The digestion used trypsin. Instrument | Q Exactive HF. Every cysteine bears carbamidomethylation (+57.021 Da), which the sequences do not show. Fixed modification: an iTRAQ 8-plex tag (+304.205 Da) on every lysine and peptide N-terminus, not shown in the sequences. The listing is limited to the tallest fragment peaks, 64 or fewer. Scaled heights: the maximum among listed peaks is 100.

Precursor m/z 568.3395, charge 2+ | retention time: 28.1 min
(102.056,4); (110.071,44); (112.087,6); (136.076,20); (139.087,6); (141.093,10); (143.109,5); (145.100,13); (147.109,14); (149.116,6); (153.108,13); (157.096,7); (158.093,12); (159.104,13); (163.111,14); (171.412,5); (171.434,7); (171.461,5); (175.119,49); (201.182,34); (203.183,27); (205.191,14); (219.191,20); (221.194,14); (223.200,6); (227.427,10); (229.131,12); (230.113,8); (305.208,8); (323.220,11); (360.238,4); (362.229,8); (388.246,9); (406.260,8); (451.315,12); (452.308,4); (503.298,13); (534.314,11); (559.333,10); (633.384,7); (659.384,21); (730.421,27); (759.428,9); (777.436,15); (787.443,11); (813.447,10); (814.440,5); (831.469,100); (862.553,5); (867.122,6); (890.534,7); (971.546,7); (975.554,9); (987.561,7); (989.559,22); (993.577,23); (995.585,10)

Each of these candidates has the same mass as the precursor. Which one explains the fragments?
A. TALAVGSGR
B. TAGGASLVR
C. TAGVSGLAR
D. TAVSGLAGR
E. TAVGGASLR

C, which is TAGVSGLAR. b and y ion matches: 4 for A, 5 for B, 9 for C, 4 for D and 6 for E.

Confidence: secure, 99%
Labelled peaks: 175.119 = y1+, 503.298 = y5+, 659.384 = y7+, 730.421 = y8+, 406.260 = b1+, 534.314 = b3+, 633.384 = b4+, 777.436 = b6+, 890.534 = b7+, 158.093 = y1-NH3+, 229.131 = y2-NH3+, 759.428 = b6-H2O+, 559.333 = precursor-H2O++, 112.087 = immonium R-NH3